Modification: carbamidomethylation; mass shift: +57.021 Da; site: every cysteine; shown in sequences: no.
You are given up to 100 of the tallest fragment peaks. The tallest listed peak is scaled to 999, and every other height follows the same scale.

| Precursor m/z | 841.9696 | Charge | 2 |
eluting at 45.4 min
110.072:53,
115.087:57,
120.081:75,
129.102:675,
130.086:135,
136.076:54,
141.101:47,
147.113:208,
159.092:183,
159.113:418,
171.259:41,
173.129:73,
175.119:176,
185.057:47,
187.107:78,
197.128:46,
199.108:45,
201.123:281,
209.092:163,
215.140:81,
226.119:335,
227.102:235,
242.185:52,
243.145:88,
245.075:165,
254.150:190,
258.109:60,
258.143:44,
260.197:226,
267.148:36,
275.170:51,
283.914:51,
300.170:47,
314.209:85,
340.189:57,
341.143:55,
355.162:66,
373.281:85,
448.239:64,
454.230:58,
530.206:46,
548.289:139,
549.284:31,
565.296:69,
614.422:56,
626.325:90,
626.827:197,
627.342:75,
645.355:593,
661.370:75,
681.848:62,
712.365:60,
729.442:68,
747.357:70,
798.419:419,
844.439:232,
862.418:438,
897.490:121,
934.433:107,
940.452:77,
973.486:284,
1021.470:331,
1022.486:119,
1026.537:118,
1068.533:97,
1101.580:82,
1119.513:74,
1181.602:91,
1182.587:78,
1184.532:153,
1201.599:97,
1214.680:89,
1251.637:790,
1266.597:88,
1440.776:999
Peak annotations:
129.102: y1-H2O
130.086: y1-NH3
147.113: y1
226.119: b2-NH3
242.185: y2-H2O
243.145: b2
260.197: y2
341.143: internal NPE
373.281: y3
454.230: internal NPEL
565.296: b5-NH3
614.422: y5
712.365: b12^2
729.442: y6
1182.587: b10
1214.680: y10
1440.776: y12
Best candidate: KNPELKDEDIQILK - firm, 99%
Modified residues: none
Elemental formula: C74H127N19O25
Theoretical neutral mass: 1681.9251 Da
Precursor mass error: -0.2 ppm
Matched intensity: 29%
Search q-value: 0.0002
From protein: Uncharacterized protein LOC413056 (LOC413056, A0A7M7MY60)
Position in protein: 432-445
Order taken from the database: K1-N2, P3-E4, L5-E8

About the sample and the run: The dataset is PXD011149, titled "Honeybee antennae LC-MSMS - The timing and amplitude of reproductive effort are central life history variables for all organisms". The sample is from Apis mellifera. The study asks why honey bees selected for royal jelly production raise far more queens, focusing on sensory differences in nurse bees. Antennal proteomes of nurse bees from unselected Italian bees and royal jelly bees (3 colonies each) were compared by label-free quantification. The peptides result from digestion with trypsin. MS instrument: Q Exactive.